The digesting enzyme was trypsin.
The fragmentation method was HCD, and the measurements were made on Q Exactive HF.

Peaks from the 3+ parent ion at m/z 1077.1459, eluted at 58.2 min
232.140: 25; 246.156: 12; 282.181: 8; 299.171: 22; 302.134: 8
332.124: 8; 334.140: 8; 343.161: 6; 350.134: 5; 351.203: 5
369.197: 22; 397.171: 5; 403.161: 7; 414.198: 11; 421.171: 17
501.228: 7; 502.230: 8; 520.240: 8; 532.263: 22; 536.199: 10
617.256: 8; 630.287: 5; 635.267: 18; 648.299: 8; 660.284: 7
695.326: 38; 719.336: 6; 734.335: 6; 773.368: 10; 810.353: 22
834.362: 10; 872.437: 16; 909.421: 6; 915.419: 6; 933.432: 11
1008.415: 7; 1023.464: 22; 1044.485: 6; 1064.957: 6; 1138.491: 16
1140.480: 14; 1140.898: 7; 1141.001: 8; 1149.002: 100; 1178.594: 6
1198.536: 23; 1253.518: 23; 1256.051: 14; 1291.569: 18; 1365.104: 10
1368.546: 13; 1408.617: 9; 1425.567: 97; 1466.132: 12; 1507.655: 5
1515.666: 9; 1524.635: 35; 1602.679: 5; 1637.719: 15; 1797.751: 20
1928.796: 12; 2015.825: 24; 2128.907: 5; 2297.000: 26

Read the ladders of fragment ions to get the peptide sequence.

The neutral mass is 3228.416 Da for the 3+ precursor at m/z 1077.1459.

Series: y; read from: C-terminus; start: water plus a proton (19.018):
y2 232.140: +213.122 = possibly G + R, or N + V
y3 369.197: +137.057 = H
y4 532.263: +163.066 = Y
y5 695.326: +163.063 = Y
y6 810.353: +115.027 = D
y7 909.421: +99.068 = V
y8 1023.464: +114.043 = N
y9 1138.491: +115.027 = D
y10 1253.518: +115.027 = D
y11 1368.546: +115.028 = D
y12 1425.567: +57.021 = G
y13 1524.635: +99.068 = V
y14 1637.719: +113.084 = L/I
y15 1797.751: +160.032 = C(+57.02)
y16 1928.796: +131.045 = M
y17 2015.825: +87.029 = S
y18 2128.907: +113.082 = L/I
y20 2297.000: +168.093 = possibly A + P
Subtract the last y ion from the whole peptide (MH+): 932.42 = a gap that this step does not resolve

b series (read from the N-terminus; start 1.007, a proton):
b? 299.171: +298.164 = a gap that this step does not resolve
b? 414.198: +115.027 = D
b? 501.228: +87.030 = S
b? 648.299: +147.071 = F
b? 719.336: +71.037 = A
b? 834.362: +115.026 = D
b? 933.432: +99.070 = V

Result: {298.164}DSFADV{168.093}LSMC[+57.0215]LVGDDDNVDYYH{213.122}, incomplete where a mass is shown. Mass does not tell L from I, so L stands for either.

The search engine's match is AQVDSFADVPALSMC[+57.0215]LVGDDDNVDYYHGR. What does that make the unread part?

AQV weighs 298.164, for the gap of 298.164.
PA weighs 168.090, for the gap of 168.093.
GR weighs 213.123, for the gap of 213.122.
Total: 3228.413 Da calculated, 3228.416 Da from the precursor.

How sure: very high
Marked peaks: y20++ at 1149.002 | y12 at 1425.567 | y5 at 695.326 | y13 at 1524.635 | y20 at 2297.000 | y2 at 232.140 | y17 at 2015.825 | y10 at 1253.518 | y21++ at 1198.536 | y8 at 1023.464 | b3 at 299.171 | y6 at 810.353 | y4 at 532.263 | y3 at 369.197 | y15 at 1797.751 | y23++ at 1291.569 | DSFA internal at 421.171 | y9 at 1138.491 | y14 at 1637.719 | y20-NH3++ at 1140.480 | y22++ at 1256.051 | y11 at 1368.546 | y26++ at 1466.132 | y16 at 1928.796 | b4 at 414.198 | b9 at 933.432 | b8 at 834.362 | y24++ at 1365.104 | y27++ at 1515.666 | y25++ at 1408.617 | b6 at 648.299 | VDS internal at 302.134 | FAD internal at 334.140 | DSF-H2O internal at 332.124 | PAL internal at 282.181 | PALSMC[+57.0215] internal at 660.284 | y17++ at 1008.415 | b5 at 501.228 | QVD internal at 343.161 | y7 at 909.421 | y18++ at 1064.957 | b9-H2O at 915.419 | b7 at 719.336 | DSF internal at 350.134 | y18 at 2128.907 | b4-NH3 at 397.171 | b6-H2O at 630.287